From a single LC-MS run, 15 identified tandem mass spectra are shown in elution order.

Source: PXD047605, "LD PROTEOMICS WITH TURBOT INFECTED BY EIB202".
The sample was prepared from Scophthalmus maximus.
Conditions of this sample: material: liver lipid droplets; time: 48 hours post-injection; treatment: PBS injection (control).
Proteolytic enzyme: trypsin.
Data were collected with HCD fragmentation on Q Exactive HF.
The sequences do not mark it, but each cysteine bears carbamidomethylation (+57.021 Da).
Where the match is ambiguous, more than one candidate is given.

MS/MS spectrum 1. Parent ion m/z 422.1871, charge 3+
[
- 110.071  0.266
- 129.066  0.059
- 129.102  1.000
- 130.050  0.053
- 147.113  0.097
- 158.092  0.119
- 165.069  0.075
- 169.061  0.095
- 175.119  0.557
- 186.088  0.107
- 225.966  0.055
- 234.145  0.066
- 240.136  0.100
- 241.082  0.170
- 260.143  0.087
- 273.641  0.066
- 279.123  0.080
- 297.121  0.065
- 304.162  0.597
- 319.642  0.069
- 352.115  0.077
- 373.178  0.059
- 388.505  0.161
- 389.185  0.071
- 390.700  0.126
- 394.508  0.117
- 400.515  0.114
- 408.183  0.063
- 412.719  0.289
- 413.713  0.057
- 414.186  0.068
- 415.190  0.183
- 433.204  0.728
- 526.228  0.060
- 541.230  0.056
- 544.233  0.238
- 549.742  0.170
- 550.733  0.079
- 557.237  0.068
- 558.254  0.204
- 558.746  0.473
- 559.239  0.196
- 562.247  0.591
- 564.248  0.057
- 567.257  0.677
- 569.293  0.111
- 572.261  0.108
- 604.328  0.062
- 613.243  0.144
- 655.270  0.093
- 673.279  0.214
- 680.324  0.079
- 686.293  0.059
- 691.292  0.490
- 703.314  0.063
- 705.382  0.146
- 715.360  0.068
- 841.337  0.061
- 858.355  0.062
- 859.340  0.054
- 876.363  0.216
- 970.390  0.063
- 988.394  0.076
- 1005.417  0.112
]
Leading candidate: MKEGQEEEER
Assignment confidence: very high, 99%
Taxon: Scophthalmus maximus
Peak annotations: 175.12: y1 | 304.16: y2 | 433.20: y3 | 562.25: y4 | 691.29: y5 | 876.36: y7 | 1005.42: y8 | 567.26: y9++ | 260.14: b2 | 389.19: b3 | 703.31: b6 | 158.09: y1-NH3 | 415.19: y3-H2O | 544.23: y4-H2O | 673.28: y5-H2O | 858.36: y7-H2O | 859.34: y7-NH3 | 988.39: y8-NH3 | 558.25: y9-H2O++ | 558.75: y9-NH3++ | 557.24: b5-NH3 | 279.12: b5-NH3++ | 186.09: int(GQ)

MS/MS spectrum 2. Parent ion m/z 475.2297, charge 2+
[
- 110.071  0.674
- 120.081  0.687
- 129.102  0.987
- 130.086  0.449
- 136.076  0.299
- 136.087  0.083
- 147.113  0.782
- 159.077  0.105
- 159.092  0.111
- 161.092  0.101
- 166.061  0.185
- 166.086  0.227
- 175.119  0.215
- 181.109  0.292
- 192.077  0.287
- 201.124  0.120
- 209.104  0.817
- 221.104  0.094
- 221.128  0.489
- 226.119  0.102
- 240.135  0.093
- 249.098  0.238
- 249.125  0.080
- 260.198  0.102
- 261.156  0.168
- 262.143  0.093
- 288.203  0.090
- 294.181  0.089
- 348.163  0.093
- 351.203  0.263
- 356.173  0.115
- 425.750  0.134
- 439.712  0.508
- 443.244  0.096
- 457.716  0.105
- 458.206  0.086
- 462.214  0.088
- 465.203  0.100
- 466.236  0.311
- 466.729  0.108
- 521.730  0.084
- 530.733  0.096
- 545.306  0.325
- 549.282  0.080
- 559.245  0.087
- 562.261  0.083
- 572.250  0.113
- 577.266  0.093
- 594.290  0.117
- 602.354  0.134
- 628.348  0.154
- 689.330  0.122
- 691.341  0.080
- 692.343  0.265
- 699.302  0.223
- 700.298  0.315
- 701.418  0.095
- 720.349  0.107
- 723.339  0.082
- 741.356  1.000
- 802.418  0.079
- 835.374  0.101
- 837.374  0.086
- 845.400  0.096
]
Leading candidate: AHFQDGFK
Assignment confidence: very high, 99%
Peak annotations: 147.11: y1 | 294.18: y2 | 351.20: y3 | 594.29: y5 | 741.36: y6 | 439.71: y7++ | 209.10: b2 | 356.17: b3 | 129.10: y1-H2O | 130.09: y1-NH3 | 577.27: y5-NH3 | 181.11: a2 | 110.07: imm. H | 120.08: imm. F

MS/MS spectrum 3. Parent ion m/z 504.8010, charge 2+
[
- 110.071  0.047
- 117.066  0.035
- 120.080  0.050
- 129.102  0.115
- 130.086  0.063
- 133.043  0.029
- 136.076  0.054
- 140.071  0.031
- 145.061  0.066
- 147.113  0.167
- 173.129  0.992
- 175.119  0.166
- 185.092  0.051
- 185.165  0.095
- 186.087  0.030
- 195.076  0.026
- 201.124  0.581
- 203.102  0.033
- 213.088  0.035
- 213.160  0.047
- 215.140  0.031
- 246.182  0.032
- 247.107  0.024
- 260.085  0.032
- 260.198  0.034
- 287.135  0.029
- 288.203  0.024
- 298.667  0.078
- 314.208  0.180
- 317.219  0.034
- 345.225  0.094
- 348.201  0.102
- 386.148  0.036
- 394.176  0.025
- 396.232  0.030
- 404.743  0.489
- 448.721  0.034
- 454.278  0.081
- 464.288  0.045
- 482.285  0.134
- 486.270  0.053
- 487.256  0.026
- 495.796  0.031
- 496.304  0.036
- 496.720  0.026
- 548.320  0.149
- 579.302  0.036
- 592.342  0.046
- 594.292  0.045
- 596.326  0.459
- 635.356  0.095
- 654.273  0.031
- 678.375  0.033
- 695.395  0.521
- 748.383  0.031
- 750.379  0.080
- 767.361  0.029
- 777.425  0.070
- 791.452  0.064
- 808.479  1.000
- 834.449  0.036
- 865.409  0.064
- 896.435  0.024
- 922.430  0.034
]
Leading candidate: TVLVNHGLR
Assignment confidence: very high, 99%
Peak annotations: 175.12: y1 | 288.20: y2 | 345.23: y3 | 482.29: y4 | 596.33: y5 | 298.67: y5++ | 695.40: y6 | 348.20: y6++ | 808.48: y7 | 404.74: y7++ | 454.28: y8++ | 201.12: b2 | 314.21: b3 | 579.30: y5-NH3 | 678.38: y6-NH3 | 791.45: y7-NH3 | 396.23: y7-NH3++ | 173.13: a2 | 495.80: precursor-H2O++ | 185.17: int(VL-CO) | 213.16: int(VL) | 110.07: imm. H

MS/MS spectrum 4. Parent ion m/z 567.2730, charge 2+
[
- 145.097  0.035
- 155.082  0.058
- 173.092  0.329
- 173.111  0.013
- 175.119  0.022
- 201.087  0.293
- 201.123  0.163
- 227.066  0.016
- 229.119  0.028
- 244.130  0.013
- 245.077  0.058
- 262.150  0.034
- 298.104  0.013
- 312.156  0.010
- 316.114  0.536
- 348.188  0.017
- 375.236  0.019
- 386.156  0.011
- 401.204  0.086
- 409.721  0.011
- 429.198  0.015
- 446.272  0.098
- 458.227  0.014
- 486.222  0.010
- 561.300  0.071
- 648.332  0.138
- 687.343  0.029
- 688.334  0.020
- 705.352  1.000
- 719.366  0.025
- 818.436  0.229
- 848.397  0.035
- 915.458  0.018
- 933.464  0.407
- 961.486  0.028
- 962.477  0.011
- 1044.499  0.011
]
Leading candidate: AEDIGSDALSR
Assignment confidence: very high, 99%
Taxon: Scophthalmus maximus
Peak annotations: 175.12: y1 | 262.15: y2 | 375.24: y3 | 446.27: y4 | 561.30: y5 | 648.33: y6 | 705.35: y7 | 818.44: y8 | 409.72: y8++ | 933.46: y9 | 201.09: b2 | 316.11: b3 | 429.20: b4 | 486.22: b5 | 687.34: y7-H2O | 915.46: y9-H2O | 458.23: y9-H2O++ | 1044.50: y10-H2O | 298.10: b3-H2O | 173.09: a2 | 401.20: a4 | 201.12: int(LS) | 227.07: int(ED-H2O) | 229.12: int(DI) | 245.08: int(ED)

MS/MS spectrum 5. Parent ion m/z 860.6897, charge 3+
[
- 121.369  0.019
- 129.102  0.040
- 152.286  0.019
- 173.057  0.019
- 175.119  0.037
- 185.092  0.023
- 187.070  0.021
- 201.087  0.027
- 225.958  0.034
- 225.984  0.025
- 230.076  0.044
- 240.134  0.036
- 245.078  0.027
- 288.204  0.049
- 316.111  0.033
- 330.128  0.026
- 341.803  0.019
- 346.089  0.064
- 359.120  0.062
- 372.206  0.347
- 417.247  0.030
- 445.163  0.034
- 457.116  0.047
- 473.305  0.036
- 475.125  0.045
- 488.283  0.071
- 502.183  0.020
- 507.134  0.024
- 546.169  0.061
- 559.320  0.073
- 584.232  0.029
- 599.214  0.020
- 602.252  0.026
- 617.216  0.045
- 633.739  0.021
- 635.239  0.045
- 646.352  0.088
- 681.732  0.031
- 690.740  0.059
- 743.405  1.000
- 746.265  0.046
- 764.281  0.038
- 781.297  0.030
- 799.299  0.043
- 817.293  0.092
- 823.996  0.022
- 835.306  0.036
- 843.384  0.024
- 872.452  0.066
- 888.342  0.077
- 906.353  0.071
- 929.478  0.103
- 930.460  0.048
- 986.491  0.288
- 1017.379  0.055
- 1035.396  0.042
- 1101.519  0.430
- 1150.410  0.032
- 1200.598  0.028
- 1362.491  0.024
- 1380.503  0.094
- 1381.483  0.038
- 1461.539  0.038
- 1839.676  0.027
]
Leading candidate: EKM(ox)DDEAAEDDDVDGGEPSAAELR
Assignment confidence: very high, 99%
Peak annotations: 175.12: y1 | 288.20: y2 | 417.25: y3 | 488.28: y4 | 559.32: y5 | 646.35: y6 | 743.41: y7 | 372.21: y7++ | 872.45: y8 | 929.48: y9 | 986.49: y10 | 1101.52: y11 | 1200.60: y12 | 635.24: b5 | 764.28: b6 | 835.31: b7 | 906.35: b8 | 1035.40: b9 | 1150.41: b10 | 690.74: b12++ | 240.13: b2-H2O | 746.27: b6-H2O | 888.34: b8-H2O | 445.16: b8-NH3++ | 1017.38: b9-H2O | 681.73: b12-H2O++ | 1461.54: b13-H2O | 173.06: int(DG) | 185.09: int(PS) | 187.07: int(GE) | 201.09: int(EA) | 230.08: int(DGG) | 245.08: int(DE) | 330.13: int(DDV) | 346.09: int(DDD) | 359.12: int(DGGE)

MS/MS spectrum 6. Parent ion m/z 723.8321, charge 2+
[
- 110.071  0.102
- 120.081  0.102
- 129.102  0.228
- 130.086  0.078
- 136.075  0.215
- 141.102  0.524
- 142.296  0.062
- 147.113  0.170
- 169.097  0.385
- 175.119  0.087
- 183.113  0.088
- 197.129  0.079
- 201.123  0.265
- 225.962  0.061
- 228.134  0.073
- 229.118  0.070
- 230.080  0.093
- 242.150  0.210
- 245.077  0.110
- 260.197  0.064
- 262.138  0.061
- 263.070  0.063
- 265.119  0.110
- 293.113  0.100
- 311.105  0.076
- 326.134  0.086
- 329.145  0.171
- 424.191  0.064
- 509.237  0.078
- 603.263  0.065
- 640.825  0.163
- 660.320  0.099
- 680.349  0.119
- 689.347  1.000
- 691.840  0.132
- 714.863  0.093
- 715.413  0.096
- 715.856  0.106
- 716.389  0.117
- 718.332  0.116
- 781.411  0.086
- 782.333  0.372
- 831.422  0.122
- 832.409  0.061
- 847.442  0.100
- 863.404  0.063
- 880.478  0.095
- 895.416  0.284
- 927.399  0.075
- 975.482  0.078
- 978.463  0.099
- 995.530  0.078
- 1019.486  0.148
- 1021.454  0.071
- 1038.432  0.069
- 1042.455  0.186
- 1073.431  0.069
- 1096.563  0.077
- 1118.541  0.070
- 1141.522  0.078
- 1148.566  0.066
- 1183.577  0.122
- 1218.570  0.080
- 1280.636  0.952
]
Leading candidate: GALYM(ox)ISDASGAM(ox)K
Assignment confidence: high, 90%
Peak annotations: 147.11: y1 | 509.24: y5 | 782.33: y8 | 895.42: y9 | 1042.46: y10 | 603.26: y11++ | 242.15: b3 | 129.10: y1-H2O | 130.09: y1-NH3 | 718.33: y8-CH4SO | 831.42: y9-CH4SO | 1141.52: y11-CH4SO | 136.08: imm. Y

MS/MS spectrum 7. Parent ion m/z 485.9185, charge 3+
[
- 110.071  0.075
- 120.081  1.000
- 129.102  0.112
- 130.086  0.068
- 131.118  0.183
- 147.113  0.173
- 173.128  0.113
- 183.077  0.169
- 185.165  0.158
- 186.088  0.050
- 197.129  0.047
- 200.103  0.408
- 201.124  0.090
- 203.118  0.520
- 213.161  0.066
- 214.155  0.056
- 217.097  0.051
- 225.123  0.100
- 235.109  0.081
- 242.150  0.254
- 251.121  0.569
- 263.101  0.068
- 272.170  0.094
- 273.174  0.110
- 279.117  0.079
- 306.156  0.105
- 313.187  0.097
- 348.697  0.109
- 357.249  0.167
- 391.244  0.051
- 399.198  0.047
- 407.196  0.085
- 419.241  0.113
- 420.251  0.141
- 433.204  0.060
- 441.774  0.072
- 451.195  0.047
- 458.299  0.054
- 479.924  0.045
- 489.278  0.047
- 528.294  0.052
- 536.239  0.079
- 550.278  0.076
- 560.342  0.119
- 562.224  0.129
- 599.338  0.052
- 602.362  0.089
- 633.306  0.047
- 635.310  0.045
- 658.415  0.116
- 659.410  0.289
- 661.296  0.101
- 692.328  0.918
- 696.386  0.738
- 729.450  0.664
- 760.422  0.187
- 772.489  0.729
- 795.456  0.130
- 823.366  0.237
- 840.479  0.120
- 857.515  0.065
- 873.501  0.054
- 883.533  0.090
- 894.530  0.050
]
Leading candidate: FDGGGQVVPAHIMK
Assignment confidence: very high, 99%
Peak annotations: 147.11: y1 | 391.24: y3 | 528.29: y4 | 599.34: y5 | 696.39: y6 | 348.70: y6++ | 795.46: y7 | 894.53: y8 | 263.10: b2 | 562.22: b6 | 661.30: b7 | 129.10: y1-H2O | 130.09: y1-NH3 | 235.11: a2 | 479.92: precursor-H2O+++ | 306.16: int(PAH) | 419.24: int(PAHI) | 550.28: int(PAHIM) | 110.07: imm. H | 120.08: imm. F
Probable co-eluting peptide: FMGVEMEK, 2+, precursor 485.72. Ions: 279.12: b2 | 407.20: y3 | 536.24: y4 | 635.31: y5 | 692.33: y6 | 823.37: y7

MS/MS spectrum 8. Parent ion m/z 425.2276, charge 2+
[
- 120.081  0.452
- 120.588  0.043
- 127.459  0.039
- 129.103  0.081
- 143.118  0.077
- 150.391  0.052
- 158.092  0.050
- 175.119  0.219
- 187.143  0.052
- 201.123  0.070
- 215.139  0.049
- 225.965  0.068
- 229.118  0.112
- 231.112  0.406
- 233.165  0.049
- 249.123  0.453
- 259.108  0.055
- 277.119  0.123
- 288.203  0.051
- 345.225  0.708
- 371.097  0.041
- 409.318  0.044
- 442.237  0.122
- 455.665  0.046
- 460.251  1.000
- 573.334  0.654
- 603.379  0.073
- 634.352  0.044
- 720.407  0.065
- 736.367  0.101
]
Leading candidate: EFLDGLR
Assignment confidence: very high, 99%
Peak annotations: 175.12: y1 | 288.20: y2 | 345.23: y3 | 460.25: y4 | 573.33: y5 | 720.41: y6 | 277.12: b2 | 158.09: y1-NH3 | 442.24: y4-H2O | 259.11: b2-H2O | 249.12: a2 | 201.12: int(LD-CO) | 229.12: int(LD) | 120.08: imm. F

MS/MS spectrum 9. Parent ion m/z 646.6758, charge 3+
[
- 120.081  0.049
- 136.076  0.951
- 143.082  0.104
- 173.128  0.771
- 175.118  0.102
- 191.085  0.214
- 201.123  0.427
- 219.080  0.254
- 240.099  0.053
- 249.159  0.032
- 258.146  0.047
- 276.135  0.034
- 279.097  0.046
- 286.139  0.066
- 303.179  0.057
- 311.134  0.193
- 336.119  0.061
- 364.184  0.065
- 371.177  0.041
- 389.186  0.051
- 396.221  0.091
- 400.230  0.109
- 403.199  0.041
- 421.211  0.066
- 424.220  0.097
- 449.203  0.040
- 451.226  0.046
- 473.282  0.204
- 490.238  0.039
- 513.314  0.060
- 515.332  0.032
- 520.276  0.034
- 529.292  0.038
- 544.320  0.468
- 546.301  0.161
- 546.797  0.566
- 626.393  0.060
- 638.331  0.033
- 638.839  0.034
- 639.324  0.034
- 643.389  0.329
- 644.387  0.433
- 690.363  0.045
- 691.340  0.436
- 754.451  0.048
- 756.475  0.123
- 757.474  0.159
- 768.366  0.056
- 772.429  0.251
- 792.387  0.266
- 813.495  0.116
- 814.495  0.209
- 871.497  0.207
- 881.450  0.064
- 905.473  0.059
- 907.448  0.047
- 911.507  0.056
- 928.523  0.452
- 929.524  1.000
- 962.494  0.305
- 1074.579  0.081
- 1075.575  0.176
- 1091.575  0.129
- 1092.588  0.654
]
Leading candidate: EAHIPGYLSSEQLLPQR
Assignment confidence: high, 90%
Peak annotations: 175.12: y1 | 303.18: y2 | 400.23: y3 | 513.31: y4 | 626.39: y5 | 754.45: y6 | 529.29: y9++ | 451.23: b4 | 768.37: b7 | 881.45: b8 | 520.28: y9-H2O++ | 136.08: imm. Y

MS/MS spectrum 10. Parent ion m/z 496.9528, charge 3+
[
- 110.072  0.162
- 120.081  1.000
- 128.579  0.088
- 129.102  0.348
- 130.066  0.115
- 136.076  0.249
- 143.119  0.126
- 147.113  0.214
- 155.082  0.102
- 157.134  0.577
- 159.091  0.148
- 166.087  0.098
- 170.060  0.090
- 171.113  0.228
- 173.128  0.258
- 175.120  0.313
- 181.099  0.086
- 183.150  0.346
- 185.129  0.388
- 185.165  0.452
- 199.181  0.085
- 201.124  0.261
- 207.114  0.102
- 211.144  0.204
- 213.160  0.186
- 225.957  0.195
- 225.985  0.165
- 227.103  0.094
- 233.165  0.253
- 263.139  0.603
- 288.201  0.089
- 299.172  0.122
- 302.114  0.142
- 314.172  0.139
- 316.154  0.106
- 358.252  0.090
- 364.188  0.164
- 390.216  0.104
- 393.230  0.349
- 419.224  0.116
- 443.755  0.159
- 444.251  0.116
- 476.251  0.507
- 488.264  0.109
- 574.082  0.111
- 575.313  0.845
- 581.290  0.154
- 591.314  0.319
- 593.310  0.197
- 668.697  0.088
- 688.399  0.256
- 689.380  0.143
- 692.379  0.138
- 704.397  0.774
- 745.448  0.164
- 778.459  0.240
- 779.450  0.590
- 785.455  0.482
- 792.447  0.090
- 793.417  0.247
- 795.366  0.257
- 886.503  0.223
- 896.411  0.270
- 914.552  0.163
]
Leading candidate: KFSDLLPLVGGQSK
Assignment confidence: very high, 99%
Peak annotations: 147.11: y1 | 419.22: y4 | 476.25: y5 | 575.31: y6 | 688.40: y7 | 785.46: y8 | 393.23: y8++ | 591.31: b5 | 704.40: b6 | 129.10: y1-H2O | 120.08: imm. F

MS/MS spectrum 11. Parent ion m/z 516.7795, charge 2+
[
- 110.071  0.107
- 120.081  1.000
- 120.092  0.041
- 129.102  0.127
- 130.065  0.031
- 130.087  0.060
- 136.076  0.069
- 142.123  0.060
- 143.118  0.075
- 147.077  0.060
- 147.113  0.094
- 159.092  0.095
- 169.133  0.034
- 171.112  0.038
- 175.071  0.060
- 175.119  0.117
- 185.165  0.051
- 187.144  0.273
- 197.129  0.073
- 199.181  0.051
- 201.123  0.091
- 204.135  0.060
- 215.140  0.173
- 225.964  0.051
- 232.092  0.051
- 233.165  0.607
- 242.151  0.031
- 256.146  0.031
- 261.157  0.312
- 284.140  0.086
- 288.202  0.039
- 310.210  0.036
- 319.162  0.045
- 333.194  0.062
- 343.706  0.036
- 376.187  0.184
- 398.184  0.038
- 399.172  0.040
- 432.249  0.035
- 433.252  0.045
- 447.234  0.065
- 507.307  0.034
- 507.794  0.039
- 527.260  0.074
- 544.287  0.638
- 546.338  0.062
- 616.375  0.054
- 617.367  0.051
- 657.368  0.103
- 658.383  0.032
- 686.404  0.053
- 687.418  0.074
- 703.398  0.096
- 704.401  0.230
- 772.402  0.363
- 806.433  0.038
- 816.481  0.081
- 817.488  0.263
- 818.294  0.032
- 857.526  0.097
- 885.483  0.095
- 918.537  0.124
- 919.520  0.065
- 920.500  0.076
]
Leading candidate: FLDIPWNK
Assignment confidence: very high, 99%
Taxon: Scophthalmus maximus
Peak annotations: 147.11: y1 | 447.23: y3 | 544.29: y4 | 657.37: y5 | 885.48: y7 | 261.16: b2 | 376.19: b3 | 772.40: b6 | 129.10: y1-H2O | 130.09: y1-NH3 | 527.26: y4-NH3 | 233.17: a2 | 256.15: int(PW-CO) | 284.14: int(PW) | 398.18: int(PWN) | 120.08: imm. F | 159.09: imm. W

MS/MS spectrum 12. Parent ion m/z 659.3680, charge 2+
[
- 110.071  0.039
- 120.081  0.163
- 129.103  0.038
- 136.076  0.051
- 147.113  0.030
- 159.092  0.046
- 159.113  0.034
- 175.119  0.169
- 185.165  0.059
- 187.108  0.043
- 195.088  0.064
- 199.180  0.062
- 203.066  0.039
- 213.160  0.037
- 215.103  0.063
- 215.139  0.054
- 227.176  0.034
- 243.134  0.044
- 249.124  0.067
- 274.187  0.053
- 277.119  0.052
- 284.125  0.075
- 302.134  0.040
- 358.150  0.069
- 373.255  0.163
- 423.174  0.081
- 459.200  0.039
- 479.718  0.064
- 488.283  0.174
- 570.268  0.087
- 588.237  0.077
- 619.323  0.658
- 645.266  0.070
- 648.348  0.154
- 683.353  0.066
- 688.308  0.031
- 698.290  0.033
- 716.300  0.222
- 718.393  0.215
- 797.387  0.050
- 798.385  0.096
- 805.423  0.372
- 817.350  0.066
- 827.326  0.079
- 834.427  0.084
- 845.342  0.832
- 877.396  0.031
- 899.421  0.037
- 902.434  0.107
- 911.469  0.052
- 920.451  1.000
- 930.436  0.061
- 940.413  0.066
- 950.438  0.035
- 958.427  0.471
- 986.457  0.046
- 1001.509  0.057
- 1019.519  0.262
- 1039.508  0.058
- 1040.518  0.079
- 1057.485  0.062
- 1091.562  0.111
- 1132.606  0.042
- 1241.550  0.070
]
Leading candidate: ILSGLWPVYGGR
Assignment confidence: high, 90%
Peak annotations: 175.12: y1 | 648.35: y6 | 834.43: y7 | 1091.56: y10 | 227.18: b2 | 199.18: a2 | 136.08: imm. Y | 159.09: imm. W
Probable co-eluting peptide: GHYTEGAELVDSVMDVVR, 3+, precursor 659.65. Ions: 195.09: b2 | 274.19: y2 | 358.15: b3 | 373.26: y3 | 459.20: b4 | 488.28: y4 | 588.24: b5 | 619.32: y5 | 645.27: b6 | 716.30: b7 | 718.39: y6 | 805.42: y7 | 845.34: b8 | 920.45: y8 | 958.43: b9 | 1019.52: y9 | 1132.61: y10

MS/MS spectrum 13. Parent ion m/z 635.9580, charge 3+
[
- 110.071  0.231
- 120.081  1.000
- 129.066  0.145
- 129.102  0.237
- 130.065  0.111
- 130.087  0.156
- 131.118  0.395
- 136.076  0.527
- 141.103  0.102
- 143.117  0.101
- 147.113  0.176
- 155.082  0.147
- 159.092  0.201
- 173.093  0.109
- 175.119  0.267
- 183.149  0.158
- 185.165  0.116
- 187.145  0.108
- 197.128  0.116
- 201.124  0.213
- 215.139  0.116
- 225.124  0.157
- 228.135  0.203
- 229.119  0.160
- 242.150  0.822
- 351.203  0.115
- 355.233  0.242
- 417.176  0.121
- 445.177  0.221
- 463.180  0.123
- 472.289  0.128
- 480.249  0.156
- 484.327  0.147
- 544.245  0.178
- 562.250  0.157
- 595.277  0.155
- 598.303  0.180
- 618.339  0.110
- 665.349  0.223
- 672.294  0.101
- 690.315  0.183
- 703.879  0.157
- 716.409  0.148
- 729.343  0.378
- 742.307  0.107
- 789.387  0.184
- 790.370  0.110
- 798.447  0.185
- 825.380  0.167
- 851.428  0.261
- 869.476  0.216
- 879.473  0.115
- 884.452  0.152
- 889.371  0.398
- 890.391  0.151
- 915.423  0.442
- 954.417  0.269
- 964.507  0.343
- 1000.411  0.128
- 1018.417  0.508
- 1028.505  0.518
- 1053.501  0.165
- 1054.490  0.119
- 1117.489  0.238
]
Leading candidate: EADFVQVVEFM(ox)DEGFK
Assignment confidence: very high, 99%
Peak annotations: 147.11: y1 | 351.20: y3 | 480.25: y4 | 595.28: y5 | 742.31: y6 | 889.37: y7 | 1018.42: y8 | 1117.49: y9 | 463.18: b4 | 562.25: b5 | 690.32: b6 | 789.39: b7 | 129.10: y1-H2O | 130.09: y1-NH3 | 825.38: y7-CH4SO | 954.42: y8-CH4SO | 1000.41: y8-H2O | 445.18: b4-H2O | 544.25: b5-H2O | 672.29: b6-H2O | 173.09: a2 | 120.08: imm. F

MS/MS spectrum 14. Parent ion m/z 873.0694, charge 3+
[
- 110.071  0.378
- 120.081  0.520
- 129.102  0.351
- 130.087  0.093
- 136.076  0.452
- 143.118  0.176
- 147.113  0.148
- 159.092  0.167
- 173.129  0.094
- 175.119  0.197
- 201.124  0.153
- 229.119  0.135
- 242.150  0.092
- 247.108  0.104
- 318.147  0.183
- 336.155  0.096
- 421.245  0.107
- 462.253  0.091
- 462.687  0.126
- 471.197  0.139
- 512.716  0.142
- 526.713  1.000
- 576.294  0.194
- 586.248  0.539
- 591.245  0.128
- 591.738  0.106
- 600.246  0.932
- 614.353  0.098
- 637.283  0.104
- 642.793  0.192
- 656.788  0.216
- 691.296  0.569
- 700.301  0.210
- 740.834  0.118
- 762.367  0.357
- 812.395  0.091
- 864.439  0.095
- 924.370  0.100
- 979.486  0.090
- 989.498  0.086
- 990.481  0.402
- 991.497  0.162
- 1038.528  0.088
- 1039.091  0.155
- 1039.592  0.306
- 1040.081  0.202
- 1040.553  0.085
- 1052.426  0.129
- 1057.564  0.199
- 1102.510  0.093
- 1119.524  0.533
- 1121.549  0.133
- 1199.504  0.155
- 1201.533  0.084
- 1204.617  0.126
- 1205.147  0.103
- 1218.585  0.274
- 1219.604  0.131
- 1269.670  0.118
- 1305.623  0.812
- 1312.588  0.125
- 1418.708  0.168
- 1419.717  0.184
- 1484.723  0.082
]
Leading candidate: HNTFHGDDQFISVEDLWNTWR
Assignment confidence: very high, 99%
Peak annotations: 175.12: y1 | 462.25: y3 | 576.29: y4 | 762.37: y5 | 990.48: y7 | 1119.52: y8 | 1218.59: y9 | 1305.62: y10 | 1418.71: y11 | 637.28: b5 | 924.37: b8 | 462.69: b8++ | 1052.43: b9 | 526.71: b9++ | 1199.50: b10 | 600.25: b10++ | 1312.59: b11 | 656.79: b11++ | 700.30: b12++ | 1102.51: y8-NH3 | 591.25: b10-H2O++ | 591.74: b10-NH3++ | 691.30: b12-H2O++ | 740.83: b13-H2O++ | 173.13: int(IS-CO) | 201.12: int(IS) | 229.12: int(VE) | 110.07: imm. H | 120.08: imm. F | 159.09: imm. W | 1419.72: y11 isotope

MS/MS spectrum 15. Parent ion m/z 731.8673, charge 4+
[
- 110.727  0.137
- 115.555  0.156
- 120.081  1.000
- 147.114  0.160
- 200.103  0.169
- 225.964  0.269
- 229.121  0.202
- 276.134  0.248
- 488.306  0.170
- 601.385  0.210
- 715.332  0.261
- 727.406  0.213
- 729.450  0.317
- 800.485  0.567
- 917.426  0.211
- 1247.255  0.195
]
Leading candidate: QQLSEEFEQAQSTITEFQAQLDLLK
Assignment confidence: high, 90%
Peak annotations: 147.11: y1 | 488.31: y4 | 601.39: y5 | 729.45: y6 | 800.49: y7 | 715.33: b6 | 200.10: int(QA) | 276.13: int(FQ) | 120.08: imm. F